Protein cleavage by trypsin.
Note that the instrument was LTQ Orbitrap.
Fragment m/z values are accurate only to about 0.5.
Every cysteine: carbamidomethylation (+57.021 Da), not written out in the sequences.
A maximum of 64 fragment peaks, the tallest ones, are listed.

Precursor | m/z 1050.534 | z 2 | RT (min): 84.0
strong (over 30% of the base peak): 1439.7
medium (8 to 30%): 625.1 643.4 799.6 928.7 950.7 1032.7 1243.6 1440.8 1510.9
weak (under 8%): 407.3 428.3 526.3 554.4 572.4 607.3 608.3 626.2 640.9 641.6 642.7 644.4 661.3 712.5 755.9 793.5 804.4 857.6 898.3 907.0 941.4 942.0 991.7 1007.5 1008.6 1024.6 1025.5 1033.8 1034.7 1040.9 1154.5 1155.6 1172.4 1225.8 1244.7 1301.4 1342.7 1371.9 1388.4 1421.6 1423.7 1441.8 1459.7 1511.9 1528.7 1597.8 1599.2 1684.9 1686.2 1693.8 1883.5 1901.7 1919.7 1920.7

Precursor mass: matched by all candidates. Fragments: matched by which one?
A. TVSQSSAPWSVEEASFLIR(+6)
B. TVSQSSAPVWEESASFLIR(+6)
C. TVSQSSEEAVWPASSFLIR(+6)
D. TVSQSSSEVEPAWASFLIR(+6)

TVSQSSAPVWEESASFLIR(+6), listed as B. How many b and y ions does each candidate match? 18 for A, 23 for B, 14 for C and 18 for D.

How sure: 0.99
Fragment ions: {"407.3": "y3", "554.4": "y4", "641.6": "y5", "642.7": "y5+i", "643.4": "b7-H2O", "661.3": "b7", "712.5": "y6", "799.6": "y7", "857.6": "b9", "907.0": "y16^2", "928.7": "y8", "950.7": "y17^2", "1025.5": "b10-H2O", "1154.5": "b11-H2O", "1243.6": "y10", "1244.7": "y10+i", "1439.7": "y12", "1440.8": "y12+i", "1459.7": "b14", "1510.9": "y13", "1511.9": "y13+i", "1528.7": "b15-H2O", "1597.8": "y14", "1684.9": "y15", "1693.8": "b16"}